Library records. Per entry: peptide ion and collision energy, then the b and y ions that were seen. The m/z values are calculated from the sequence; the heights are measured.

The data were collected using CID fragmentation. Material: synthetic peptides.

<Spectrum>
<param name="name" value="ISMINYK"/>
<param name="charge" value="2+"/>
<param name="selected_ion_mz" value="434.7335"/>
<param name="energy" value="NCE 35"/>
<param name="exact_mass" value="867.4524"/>
<mass_to_charge>755.376 722.354 668.344 559.291 537.303 445.248 424.219 378.191 334.675 332.164 310.176 269.155 201.123 147.113</mass_to_charge>
<ab>5586 84 10000 93 2277 139 823 123 531 208 194 127 2886 65</ab>
<ann>"y6" "b6" "y5" "b5" "y4" "b4" "y3" "y6^2" "y5^2" "b3" "y2" "y4^2" "b2" "y1"</ann>
</Spectrum>

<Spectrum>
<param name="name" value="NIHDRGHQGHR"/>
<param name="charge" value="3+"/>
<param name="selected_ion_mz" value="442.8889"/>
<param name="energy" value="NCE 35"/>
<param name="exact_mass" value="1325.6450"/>
<mass_to_charge>1015.482 958.460 830.402 693.343 691.338 636.321 606.808 576.774 550.266 508.244 497.258 481.737 480.220 479.734 424.223 415.704 369.199 365.193 347.175 346.173 318.664 317.662 312.178 249.133 240.614 228.134 185.103 183.100 175.119 156.593</mass_to_charge>
<ab>20 5 99 74 17 336 330 691 10000 265 2822 1641 665 234 5459 1582 618 374 433 213 35 160 173 426 231 343 198 331 652 32</ab>
<ann>"b9" "b8" "b7" "b6" "y6" "b5" "y10^2" "b10^2" "y9^2" "b9^2" "y4" "y8^2" "b4" "b8^2" "y7^2" "b7^2" "y3" "b3" "b6^2" "y6^2" "b5^2" "y5^2" "y2" "y4^2" "b4^2" "b2" "y3^2" "b3^2" "y1" "y2^2"</ann>
</Spectrum>

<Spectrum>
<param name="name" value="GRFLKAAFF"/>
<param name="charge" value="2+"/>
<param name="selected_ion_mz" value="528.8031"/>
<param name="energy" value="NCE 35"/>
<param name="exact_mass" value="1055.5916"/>
<mass_to_charge>999.577 891.520 843.476 744.452 696.408 673.414 602.377 583.324 500.292 474.282 455.229 446.264 422.242 384.192 372.729 361.198 337.211 313.155 301.692 292.166 214.130 166.086</mass_to_charge>
<ab>9 758 480 6509 157 2983 4624 652 1434 6597 4460 10000 46 210 998 798 869 4524 66 26 439 542</ab>
<ann>"y8" "b8" "y7" "b7" "y6" "b6" "b5" "y5" "y8^2" "b4" "y4" "b8^2" "y7^2" "y3" "b7^2" "b3" "b6^2" "y2" "b5^2" "y5^2" "b2" "y1"</ann>
</Spectrum>

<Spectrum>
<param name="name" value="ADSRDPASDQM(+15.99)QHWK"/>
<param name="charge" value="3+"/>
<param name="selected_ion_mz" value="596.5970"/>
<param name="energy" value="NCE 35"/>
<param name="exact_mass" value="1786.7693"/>
<mass_to_charge>1455.592 1318.533 1190.474 1075.463 1043.439 988.431 915.380 873.404 858.873 821.339 801.360 800.353 757.844 745.345 728.299 713.321 679.793 659.770 642.284 622.280 598.310 545.231 538.235 522.223 494.719 470.251 458.194 437.205 430.204 400.680 373.176 357.164 333.192 321.646 274.103 273.119 187.071 167.100</mass_to_charge>
<ab>22 175 87 638 312 525 3900 985 364 3554 1065 1375 889 1441 6345 2861 327 665 504 10000 27 7471 2710 2197 1457 1639 608 2798 353 268 1005 559 4633 131 131 214 287 47</ab>
<ann>"b13" "b12" "b11" "y8" "b10" "y7" "b9" "y6" "y14^2" "b14^2" "y13^2" "b8" "y12^2" "y5" "b13^2" "b7" "y11^2" "b12^2" "b6" "y10^2" "y4" "b5" "y8^2" "b10^2" "y7^2" "y3" "b9^2" "y6^2" "b4" "b8^2" "y5^2" "b7^2" "y2" "b6^2" "b3" "b5^2" "b2" "y2^2"</ann>
</Spectrum>

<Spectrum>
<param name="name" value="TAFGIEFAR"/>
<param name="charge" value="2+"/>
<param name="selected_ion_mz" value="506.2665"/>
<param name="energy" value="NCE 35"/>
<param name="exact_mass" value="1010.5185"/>
<mass_to_charge>910.478 839.441 837.414 766.377 692.373 635.351 619.309 522.267 490.266 455.743 420.224 393.224 377.182 320.160 318.179 246.156 175.119 173.092</mass_to_charge>
<ab>77 6772 203 222 4089 1199 435 3921 1736 205 10000 1399 491 1001 197 262 159 1263</ab>
<ann>"y8" "y7" "b8" "b7" "y6" "y5" "b6" "y4" "b5" "y8^2" "y7^2" "y3" "b4" "b3" "y5^2" "y2" "y1" "b2"</ann>
</Spectrum>

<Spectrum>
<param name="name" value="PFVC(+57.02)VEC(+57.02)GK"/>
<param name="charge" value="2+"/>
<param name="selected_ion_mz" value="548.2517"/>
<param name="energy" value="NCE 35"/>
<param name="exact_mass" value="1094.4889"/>
<mass_to_charge>998.443 949.391 892.369 851.375 752.307 732.339 603.296 592.276 504.228 499.725 493.208 426.191 376.657 364.165 344.197 247.107 245.128 204.134</mass_to_charge>
<ab>1646 352 432 10000 7251 814 724 1659 953 513 1489 239 280 1444 1895 344 4705 260</ab>
<ann>"y8" "b8" "b7" "y7" "y6" "b6" "b5" "y5" "b4" "y8^2" "y4" "y7^2" "y6^2" "y3" "b3" "y4^2" "b2" "y2"</ann>
</Spectrum>

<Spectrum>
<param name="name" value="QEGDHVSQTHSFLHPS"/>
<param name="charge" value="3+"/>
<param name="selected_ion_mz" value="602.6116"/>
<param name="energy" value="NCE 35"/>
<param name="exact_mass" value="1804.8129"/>
<mass_to_charge>1466.666 1353.582 1239.612 1206.513 1140.543 1053.511 982.422 925.453 881.375 839.384 824.405 802.366 774.863 753.316 746.352 733.837 688.839 687.346 677.295 666.284 620.309 603.760 600.314 570.775 560.244 527.259 491.715 463.230 453.246 441.191 430.157 377.162 344.177 340.162 315.130 284.112 258.108 227.126 203.103</mass_to_charge>
<ab>17 9 26 20 265 102 105 643 135 386 885 6284 5205 218 330 633 5571 4316 251 335 2483 28 175 4631 1549 1342 320 874 758 277 685 282 165 686 276 148 479 196 10000</ab>
<ann>"b13" "b12" "y11" "b11" "y10" "y9" "b9" "y8" "b8" "y15^2" "y7" "b14^2" "y14^2" "b7" "y13^2" "b13^2" "y12^2" "y6" "b12^2" "b6" "y11^2" "b11^2" "y5" "y10^2" "b10^2" "y9^2" "b9^2" "y8^2" "y4" "b8^2" "b4" "b7^2" "y6^2" "y3" "b3" "b5^2" "b2" "y4^2" "y2"</ann>
</Spectrum>

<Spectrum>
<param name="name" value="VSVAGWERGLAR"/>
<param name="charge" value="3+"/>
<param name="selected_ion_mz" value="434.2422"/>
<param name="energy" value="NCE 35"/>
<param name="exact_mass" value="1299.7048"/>
<mass_to_charge>1055.563 944.506 942.479 887.485 885.458 729.357 701.405 601.325 572.363 528.285 443.233 416.262 414.235 359.240 357.213 351.206 286.685 286.176 246.156 187.108 180.124 175.119</mass_to_charge>
<ab>1 1 1 2 1 16 5 10000 71 46 104 343 101 50 1247 291 773 773 43 2991 1 32</ab>
<ann>"b10" "y8" "b9" "y7" "b8" "b7" "y6" "y11^2" "y5" "b10^2" "b8^2" "y4" "b5" "y3" "b4" "y6^2" "y5^2" "b3" "y2" "b2" "y3^2" "y1"</ann>
</Spectrum>

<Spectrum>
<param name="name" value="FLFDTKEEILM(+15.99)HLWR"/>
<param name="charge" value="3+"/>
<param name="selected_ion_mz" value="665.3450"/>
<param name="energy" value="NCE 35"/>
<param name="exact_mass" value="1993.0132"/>
<mass_to_charge>1383.687 1370.725 1242.630 1236.651 1123.567 1113.587 1010.483 984.545 923.980 910.458 881.440 871.461 867.438 817.418 793.903 760.876 758.377 752.398 736.390 692.347 685.866 624.303 618.829 611.341 562.287 557.297 523.255 492.776 474.282 441.224 436.234 408.228 379.692 361.198 306.174 261.160</mass_to_charge>
<ab>12 17 54 63 528 91 293 53 781 627 162 310 10000 560 2324 248 682 34 1357 15 167 110 509 809 156 895 211 341 727 67 342 168 214 553 178 824</ab>
<ann>"b11" "y10" "y9" "b10" "b9" "y8" "b8" "y7" "y14^2" "b14^2" "b7" "y6" "y13^2" "b13^2" "y12^2" "b12^2" "y5" "b6" "y11^2" "b11^2" "y10^2" "b5" "b10^2" "y4" "b9^2" "y8^2" "b4" "y7^2" "y3" "b7^2" "y6^2" "b3" "y5^2" "y2" "y4^2" "b2"</ann>
</Spectrum>

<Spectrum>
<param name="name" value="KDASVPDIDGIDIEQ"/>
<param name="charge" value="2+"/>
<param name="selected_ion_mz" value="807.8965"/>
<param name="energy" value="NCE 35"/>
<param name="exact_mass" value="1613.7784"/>
<mass_to_charge>1486.691 1468.717 1371.664 1339.674 1300.627 1226.590 1213.595 1114.526 1111.563 1017.474 998.479 941.457 902.447 826.430 789.362 734.862 713.346 674.336 670.341 617.314 613.799 598.320 556.285 504.230 501.267 471.232 402.198 389.203 357.177 315.166 276.119 244.129</mass_to_charge>
<ab>36 1439 99 1788 162 694 414 10000 2255 166 209 1088 287 1584 2040 1605 448 593 350 80 157 165 69 522 5825 89 201 165 26 162 275 285</ab>
<ann>"y14" "b14" "y13" "b13" "y12" "b12" "y11" "y10" "b11" "y9" "b10" "b9" "y8" "b8" "y7" "b14^2" "b7" "y6" "b13^2" "y5" "b12^2" "b6" "b11^2" "y4" "b5" "b9^2" "b4" "y3" "b7^2" "b3" "y2" "b2"</ann>
</Spectrum>

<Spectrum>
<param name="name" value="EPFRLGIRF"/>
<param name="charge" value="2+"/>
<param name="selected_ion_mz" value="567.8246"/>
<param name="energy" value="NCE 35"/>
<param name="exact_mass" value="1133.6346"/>
<mass_to_charge>1005.599 969.563 813.462 761.478 700.378 643.356 605.377 530.272 503.303 492.293 485.285 454.777 435.271 381.243 374.171 350.692 322.187 322.182 265.640 227.103 166.086</mass_to_charge>
<ab>4 103 59 8 15 51 475 117 10000 448 2761 327 92 184 27 3 103 103 5 14 102</ab>
<ann>"y8" "b8" "b7" "y6" "b6" "b5" "y5" "b4" "y8^2" "y4" "b8^2" "y7^2" "y3" "y6^2" "b3" "b6^2" "y2" "b5^2" "b4^2" "b2" "y1"</ann>
</Spectrum>

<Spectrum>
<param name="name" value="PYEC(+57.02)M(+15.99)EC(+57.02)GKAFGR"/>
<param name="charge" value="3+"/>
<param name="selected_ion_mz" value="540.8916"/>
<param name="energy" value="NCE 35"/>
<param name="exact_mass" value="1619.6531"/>
<mass_to_charge>1231.502 1171.422 1071.471 1043.327 986.305 924.436 826.275 795.393 762.307 723.778 697.232 695.267 680.776 635.362 621.733 616.254 586.214 578.341 550.197 536.239 462.721 450.246 398.200 390.166 379.209 318.185 261.123 232.140 225.627 190.108 175.119</mass_to_charge>
<ab>17 5 74 94 92 185 379 376 6816 108 233 80 10000 809 164 3428 83 258 197 17 386 1748 1686 781 714 142 1238 223 47 4 114</ab>
<ann>"y10" "b9" "y9" "b8" "b7" "y8" "b6" "y7" "y12^2" "b12^2" "b5" "b11^2" "y11^2" "y6" "b10^2" "y10^2" "b9^2" "y5" "b4" "y9^2" "y8^2" "y4" "y7^2" "b3" "y3" "y6^2" "b2" "y2" "y4^2" "y3^2" "y1"</ann>
</Spectrum>

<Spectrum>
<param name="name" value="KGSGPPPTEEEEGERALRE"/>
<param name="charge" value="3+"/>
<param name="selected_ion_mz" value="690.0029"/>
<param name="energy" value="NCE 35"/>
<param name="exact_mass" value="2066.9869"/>
<mass_to_charge>1641.771 1544.719 1447.666 1424.618 1346.618 1295.575 1238.554 1217.576 1109.511 1088.533 980.468 970.453 960.974 959.490 941.943 898.427 882.924 869.916 851.426 830.448 826.382 821.389 790.863 773.426 772.863 724.337 722.383 648.291 644.384 621.336 609.291 555.259 544.770 524.283 488.283 480.249 427.230 426.217 417.246 415.728 387.217 330.177 322.696 311.171 304.162 273.156 214.119</mass_to_charge>
<ab>18 14 19 79 9 8 225 99 293 66 417 10000 671 144 3630 2678 313 4868 311 278 131 2874 108 1392 1392 213 150 161 452 193 1011 160 660 158 324 1375 117 110 266 1237 82 210 262 57 109 85 33</ab>
<ann>"y14" "y13" "y12" "b14" "y11" "b13" "b12" "y10" "b11" "y9" "b10" "y18^2" "b18^2" "y8" "y17^2" "y16^2" "b17^2" "y15^2" "b9" "y7" "b16^2" "y14^2" "b15^2" "y6" "y13^2" "y12^2" "b8" "b13^2" "y5" "b7" "y10^2" "b11^2" "y9^2" "b6" "y4" "y8^2" "b5" "b9^2" "y3" "y7^2" "y6^2" "b4" "y5^2" "b7^2" "y2" "b3" "b5^2"</ann>
</Spectrum>

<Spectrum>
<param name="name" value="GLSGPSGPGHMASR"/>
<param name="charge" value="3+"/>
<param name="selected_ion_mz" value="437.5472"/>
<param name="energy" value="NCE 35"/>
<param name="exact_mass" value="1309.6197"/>
<mass_to_charge>1140.521 996.468 978.446 899.415 847.406 812.383 755.362 710.347 658.309 653.325 627.306 601.287 570.764 568.761 556.273 527.248 525.245 499.251 498.738 489.727 464.229 450.211 424.206 412.219 406.695 378.185 333.188 315.166 301.147 262.151 258.145 175.119 171.113 167.098</mass_to_charge>
<ab>1 8 3 11 2 19 34 70 63 61 54 68 10000 173 260 3694 161 2224 3447 276 640 414 69 301 873 345 919 341 173 61 620 323 1171 33</ab>
<ann>"y12" "y10" "b11" "y9" "b10" "y8" "y7" "b9" "y6" "b8" "y13^2" "y5" "y12^2" "b13^2" "b7" "y11^2" "b12^2" "b6" "y10^2" "b11^2" "y4" "y9^2" "b10^2" "b5" "y8^2" "y7^2" "y3" "b4" "y5^2" "y2" "b3" "y1" "b2" "y3^2"</ann>
</Spectrum>